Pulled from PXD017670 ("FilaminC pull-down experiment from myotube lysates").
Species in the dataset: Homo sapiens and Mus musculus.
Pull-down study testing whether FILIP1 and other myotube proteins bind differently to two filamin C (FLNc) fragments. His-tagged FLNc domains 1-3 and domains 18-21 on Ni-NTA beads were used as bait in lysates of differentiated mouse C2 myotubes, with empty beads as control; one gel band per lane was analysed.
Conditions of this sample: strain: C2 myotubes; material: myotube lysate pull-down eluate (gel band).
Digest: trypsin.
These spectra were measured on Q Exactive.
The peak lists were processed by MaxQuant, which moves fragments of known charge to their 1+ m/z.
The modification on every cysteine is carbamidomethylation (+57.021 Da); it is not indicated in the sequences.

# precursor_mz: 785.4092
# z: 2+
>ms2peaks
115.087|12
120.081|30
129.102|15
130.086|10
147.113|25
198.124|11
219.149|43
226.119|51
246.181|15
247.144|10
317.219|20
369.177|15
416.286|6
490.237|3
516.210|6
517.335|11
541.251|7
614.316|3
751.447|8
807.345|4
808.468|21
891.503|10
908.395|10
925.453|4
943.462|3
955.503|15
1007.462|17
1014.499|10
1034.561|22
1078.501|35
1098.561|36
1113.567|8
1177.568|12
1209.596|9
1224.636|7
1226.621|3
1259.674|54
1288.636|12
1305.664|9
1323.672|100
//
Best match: FVPQE[Methyl]M[Oxidation]GPHTVAVK (confidence 90%)
Elemental formula: C71H112N18O20S
Calculated mass: 1568.8021 Da
Mass error: +1.1 ppm
Matched intensity: 79%
Cleavages seen: 11 of 13
Protein: Filamin-C (FLNC, Q14315)
Position in protein: 2278-2291
Organism: Homo sapiens
Marked peaks:
mz,ion
120.081,imm(F)
129.102,y1-H2O
130.086,y1-NH3
147.113,y1
198.124,internal PQ-CO
219.149,a2
226.119,internal PQ
246.181,y2
247.144,b2
317.219,y3
369.177,internal PQE[Methyl]
416.286,y4
516.210,internal PQE[Methyl]M[Oxidation]
517.335,y5
751.447,y7
808.468,y8
891.503,y9-CH4SO
955.503,y9
1034.561,y10-CH4SO
1098.561,y10
1209.596,y11-NH3
1226.621,y11
1259.674,y12-CH4SO
1305.664,y12-H2O
1323.672,y12